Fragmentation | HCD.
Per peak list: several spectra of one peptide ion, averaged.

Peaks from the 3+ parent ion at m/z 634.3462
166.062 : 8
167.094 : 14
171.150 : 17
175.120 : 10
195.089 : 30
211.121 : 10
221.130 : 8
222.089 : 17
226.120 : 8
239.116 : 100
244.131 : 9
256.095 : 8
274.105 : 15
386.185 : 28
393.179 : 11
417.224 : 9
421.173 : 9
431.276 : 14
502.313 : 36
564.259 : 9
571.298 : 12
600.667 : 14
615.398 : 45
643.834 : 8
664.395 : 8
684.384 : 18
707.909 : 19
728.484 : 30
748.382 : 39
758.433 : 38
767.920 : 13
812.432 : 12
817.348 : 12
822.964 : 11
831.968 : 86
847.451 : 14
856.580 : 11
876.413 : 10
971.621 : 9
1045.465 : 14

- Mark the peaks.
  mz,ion
211.121,a2
239.116,b2
244.131,int. DK
386.185,b3
393.179,int. FTSG
431.276,y4
502.313,y5
600.667,y17(3+)
615.398,y6
664.395,y13(2+)
707.909,y14(2+)
728.484,y7
758.433,y15(2+)
817.348,b8
822.964,y16-18(2+)
831.968,y16(2+)
856.580,y8
1045.465,b10

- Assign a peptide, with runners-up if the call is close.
  #1 THFTSGGELDKLLAAGRK: firm